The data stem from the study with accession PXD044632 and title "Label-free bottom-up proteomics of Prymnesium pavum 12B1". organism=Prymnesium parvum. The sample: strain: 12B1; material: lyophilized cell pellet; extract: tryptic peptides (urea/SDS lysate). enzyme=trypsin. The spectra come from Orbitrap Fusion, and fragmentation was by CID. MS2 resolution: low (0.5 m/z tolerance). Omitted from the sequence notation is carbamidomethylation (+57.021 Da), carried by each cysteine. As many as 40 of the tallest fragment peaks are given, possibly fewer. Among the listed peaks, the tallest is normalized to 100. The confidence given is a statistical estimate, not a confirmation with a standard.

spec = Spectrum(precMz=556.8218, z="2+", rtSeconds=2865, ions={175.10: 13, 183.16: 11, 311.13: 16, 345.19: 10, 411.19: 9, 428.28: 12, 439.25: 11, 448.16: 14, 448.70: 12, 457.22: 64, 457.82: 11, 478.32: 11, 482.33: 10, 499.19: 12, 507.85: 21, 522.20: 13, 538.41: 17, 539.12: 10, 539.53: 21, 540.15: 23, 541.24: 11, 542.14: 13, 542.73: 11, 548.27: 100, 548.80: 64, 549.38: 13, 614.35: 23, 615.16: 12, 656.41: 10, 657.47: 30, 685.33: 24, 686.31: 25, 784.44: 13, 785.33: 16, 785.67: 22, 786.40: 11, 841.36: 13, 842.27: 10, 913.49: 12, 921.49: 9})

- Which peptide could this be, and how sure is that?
  VTQQTPLGIR
ID confidence: very high
Competing matches: none in contention

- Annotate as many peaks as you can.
  175.10 [y1], 183.16 [b2-H2O], 311.13 [b3-H2O], 345.19 [y3], 439.25 [b4-H2O], 457.22 [b4], 538.41 [y5-NH3], 540.15 [b5-H2O], 548.27 [p-H2O++], 548.80 [p-NH3++], 656.41 [y6], 784.44 [y7], 921.49 [b9-NH3]

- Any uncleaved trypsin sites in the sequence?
  The peptide contains none.

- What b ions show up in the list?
  b4.

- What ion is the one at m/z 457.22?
  m/z 457.22 is b4: the first 4 residues (VTQQ), charge 1+.